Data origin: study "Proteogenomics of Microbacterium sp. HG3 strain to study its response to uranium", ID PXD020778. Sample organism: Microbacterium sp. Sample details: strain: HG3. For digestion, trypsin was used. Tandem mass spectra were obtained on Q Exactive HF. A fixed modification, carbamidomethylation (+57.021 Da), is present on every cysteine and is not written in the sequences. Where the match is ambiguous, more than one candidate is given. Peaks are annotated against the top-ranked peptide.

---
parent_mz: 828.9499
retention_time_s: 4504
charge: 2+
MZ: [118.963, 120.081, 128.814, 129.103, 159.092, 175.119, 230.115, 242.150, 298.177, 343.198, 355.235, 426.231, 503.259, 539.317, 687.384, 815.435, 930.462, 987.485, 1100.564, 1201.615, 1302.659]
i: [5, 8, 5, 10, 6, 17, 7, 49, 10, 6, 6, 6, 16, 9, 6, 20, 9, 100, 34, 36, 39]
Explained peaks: 175.119 is y(1); 503.259 is y(5); 687.384 is y(7); 815.435 is y(8); 930.462 is y(9); 987.485 is y(10); 1100.564 is y(11); 1201.615 is y(12); 1302.659 is y(13); 242.150 is b(3); 355.235 is b(4); 539.317 is b(6)-H2O
Peptide candidates:
1. GALLTTIGDQAIAAGER (confident, 99%)
Modifications: none
Formula: C70H121N21O25
Calculated monoisotopic mass: 1655.8842 Da
Precursor error: +0.6 ppm
Bond coverage: 10 of 16